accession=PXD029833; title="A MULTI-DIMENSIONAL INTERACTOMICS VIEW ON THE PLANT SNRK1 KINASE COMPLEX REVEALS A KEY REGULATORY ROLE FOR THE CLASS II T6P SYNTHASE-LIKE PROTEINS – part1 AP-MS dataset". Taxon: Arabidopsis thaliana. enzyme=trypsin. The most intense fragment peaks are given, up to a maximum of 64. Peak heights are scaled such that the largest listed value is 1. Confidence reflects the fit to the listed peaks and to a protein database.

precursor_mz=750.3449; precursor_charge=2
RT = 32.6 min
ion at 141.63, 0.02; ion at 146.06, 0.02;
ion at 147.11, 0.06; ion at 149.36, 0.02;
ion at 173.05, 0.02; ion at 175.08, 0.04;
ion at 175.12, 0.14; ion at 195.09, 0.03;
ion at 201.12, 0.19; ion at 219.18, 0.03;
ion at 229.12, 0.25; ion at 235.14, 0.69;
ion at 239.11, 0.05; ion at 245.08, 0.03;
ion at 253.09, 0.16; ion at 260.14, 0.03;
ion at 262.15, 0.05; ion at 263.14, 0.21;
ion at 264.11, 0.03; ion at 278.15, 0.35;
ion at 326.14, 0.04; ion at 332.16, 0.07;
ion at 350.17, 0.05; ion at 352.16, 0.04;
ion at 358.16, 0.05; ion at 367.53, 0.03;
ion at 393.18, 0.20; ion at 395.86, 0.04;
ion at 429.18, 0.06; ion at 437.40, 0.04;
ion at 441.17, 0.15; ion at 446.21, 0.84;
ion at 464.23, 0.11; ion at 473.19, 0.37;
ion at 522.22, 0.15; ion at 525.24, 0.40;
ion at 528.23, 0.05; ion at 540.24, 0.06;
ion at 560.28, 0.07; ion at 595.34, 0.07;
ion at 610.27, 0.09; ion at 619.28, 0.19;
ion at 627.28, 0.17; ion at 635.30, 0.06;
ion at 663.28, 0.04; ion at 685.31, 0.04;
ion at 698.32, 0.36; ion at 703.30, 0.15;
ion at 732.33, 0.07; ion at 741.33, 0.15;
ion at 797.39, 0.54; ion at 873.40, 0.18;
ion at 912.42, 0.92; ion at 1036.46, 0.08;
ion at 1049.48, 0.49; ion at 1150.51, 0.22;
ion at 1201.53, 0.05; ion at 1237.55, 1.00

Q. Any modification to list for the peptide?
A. Yes. On the peptide: oxidation on W10.

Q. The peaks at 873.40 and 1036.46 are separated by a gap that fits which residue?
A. They sit 163.06 apart, and that matches tyrosine (Y) (residue mass 163.06).

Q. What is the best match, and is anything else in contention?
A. YVSTHDVAYW[+15.9949]SR, probability 90%

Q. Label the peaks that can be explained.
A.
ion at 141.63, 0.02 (none); ion at 146.06, 0.02 (none);
ion at 147.11, 0.06 (none); ion at 149.36, 0.02 (none);
ion at 173.05, 0.02 (none); ion at 175.08, 0.04 (none);
ion at 175.12, 0.14 (y1); ion at 195.09, 0.03 (none);
ion at 201.12, 0.19 (none); ion at 219.18, 0.03 (none);
ion at 229.12, 0.25 (none); ion at 235.14, 0.69 (a2);
ion at 239.11, 0.05 (internal TH); ion at 245.08, 0.03 (none);
ion at 253.09, 0.16 (internal HD); ion at 260.14, 0.03 (none);
ion at 262.15, 0.05 (y2); ion at 263.14, 0.21 (b2);
ion at 264.11, 0.03 (none); ion at 278.15, 0.35 (none);
ion at 326.14, 0.04 (internal STH); ion at 332.16, 0.07 (b3-H2O);
ion at 350.17, 0.05 (b3); ion at 352.16, 0.04 (b6(2+));
ion at 358.16, 0.05 (none); ion at 367.53, 0.03 (none);
ion at 393.18, 0.20 (none); ion at 395.86, 0.04 (none);
ion at 429.18, 0.06 (none); ion at 437.40, 0.04 (none);
ion at 441.17, 0.15 (internal STHD); ion at 446.21, 0.84 (y3-H2O);
ion at 464.23, 0.11 (y3); ion at 473.19, 0.37 (none);
ion at 522.22, 0.15 (none); ion at 525.24, 0.40 (y8(2+));
ion at 528.23, 0.05 (none); ion at 540.24, 0.06 (none);
ion at 560.28, 0.07 (none); ion at 595.34, 0.07 (none);
ion at 610.27, 0.09 (y4-NH3); ion at 619.28, 0.19 (y10(2+));
ion at 627.28, 0.17 (y4); ion at 635.30, 0.06 (none);
ion at 663.28, 0.04 (b11(2+)); ion at 685.31, 0.04 (none);
ion at 698.32, 0.36 (y5); ion at 703.30, 0.15 (b6);
ion at 732.33, 0.07 (none); ion at 741.33, 0.15 (precursor-H2O(2+));
ion at 797.39, 0.54 (y6); ion at 873.40, 0.18 (b8);
ion at 912.42, 0.92 (y7); ion at 1036.46, 0.08 (b9);
ion at 1049.48, 0.49 (y8); ion at 1150.51, 0.22 (y9);
ion at 1201.53, 0.05 (none); ion at 1237.55, 1.00 (y10)

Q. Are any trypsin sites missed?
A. There are none.

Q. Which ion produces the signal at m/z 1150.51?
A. mz=1150.51; ion=y9; description=the last 9 residues (THDVAYWSR), charge 1+